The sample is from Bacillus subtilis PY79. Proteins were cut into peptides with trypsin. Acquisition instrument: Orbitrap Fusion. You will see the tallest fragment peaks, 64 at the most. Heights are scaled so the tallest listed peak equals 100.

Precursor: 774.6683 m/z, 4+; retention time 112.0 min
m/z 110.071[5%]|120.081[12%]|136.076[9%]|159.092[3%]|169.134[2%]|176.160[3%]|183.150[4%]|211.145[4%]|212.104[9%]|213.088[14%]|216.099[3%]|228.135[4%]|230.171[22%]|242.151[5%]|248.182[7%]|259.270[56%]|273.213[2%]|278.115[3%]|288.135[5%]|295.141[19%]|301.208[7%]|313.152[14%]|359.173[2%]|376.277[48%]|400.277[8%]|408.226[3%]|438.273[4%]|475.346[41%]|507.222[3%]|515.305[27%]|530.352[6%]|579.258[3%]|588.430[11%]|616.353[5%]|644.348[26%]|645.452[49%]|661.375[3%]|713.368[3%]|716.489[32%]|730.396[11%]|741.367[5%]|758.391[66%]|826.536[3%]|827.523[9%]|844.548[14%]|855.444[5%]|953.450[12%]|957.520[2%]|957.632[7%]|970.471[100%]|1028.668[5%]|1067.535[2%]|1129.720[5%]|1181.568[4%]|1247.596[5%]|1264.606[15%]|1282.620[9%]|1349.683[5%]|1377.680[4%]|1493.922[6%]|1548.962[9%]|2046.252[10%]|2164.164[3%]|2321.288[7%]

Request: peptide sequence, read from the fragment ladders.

The precursor at m/z 774.6683, charge 4+, has a neutral mass of 3094.644 Da.

y series, C-terminal end first, starting from the mass of water plus a proton (19.018):
y1 376.277: +357.259 = K(+229.16)
y2 475.346: +99.069 = V
y3 588.430: +113.084 = L/I
y4 645.452: +57.022 = G
y5 716.489: +71.037 = A
y6 844.548: +128.059 = Q
y7 957.632: +113.084 = L/I
y8 1028.668: +71.036 = A
y9 1129.720: +101.052 = T
From the final y ion to the whole peptide (MH+): 1965.93 = a gap of unknown composition

Take a proton (1.007) as the start and read the b series from the N-terminus:
b1 301.208: +300.201 = A with the terminal +229.16
b2 400.277: +99.069 = V
b3 515.305: +115.028 = D
b4 644.348: +129.043 = E
b5 758.391: +114.043 = N
b6 855.444: +97.053 = P
b7 970.471: +115.027 = D
b9 1181.568: +211.097 = a gap that may be N + P (this step gives no order)
b10 1282.620: +101.052 = T

Joining the ladders at b 1282.620 and y 1129.720: 684.32 = a gap of unknown composition

Sequence with mass gaps: (tmt)-AVDENPD(211.097 Da)T(684.32 Da)TALQAGLVK(tmt). Leu and Ile weigh the same, so both are written L.

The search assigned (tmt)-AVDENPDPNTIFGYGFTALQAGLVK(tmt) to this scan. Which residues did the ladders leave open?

PN accounts for the 211.097 gap (calc. 211.096).
IFGYGF accounts for the 684.32 gap (calc. 684.327).
Calculated mass 3094.638 Da; observed 3094.644 Da.

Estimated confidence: very high
Peak identities:
120.081  imm(F)
136.076  imm(Y)
212.104  internal-NP
213.088  internal-PD
216.099  internal-NT
230.171  cleaved tag
242.151  internal-LQ
273.213  a1
278.115  internal-GYG
295.141  internal-PNT-H2O
301.208  b1
313.152  internal-PNT
376.277  y1
400.277  b2
475.346  y2
515.305  b3
588.430  y3
616.353  a4
644.348  b4
645.452  y4
716.489  y5
730.396  a5
741.367  b5-NH3
758.391  b5
827.523  y6-NH3
844.548  y6
855.444  b6
953.450  b7-NH3
957.632  y7
970.471  b7
1028.668  y8
1129.720  y9
1181.568  b9
1264.606  b10-H2O
1282.620  b10
1377.680  b11-H2O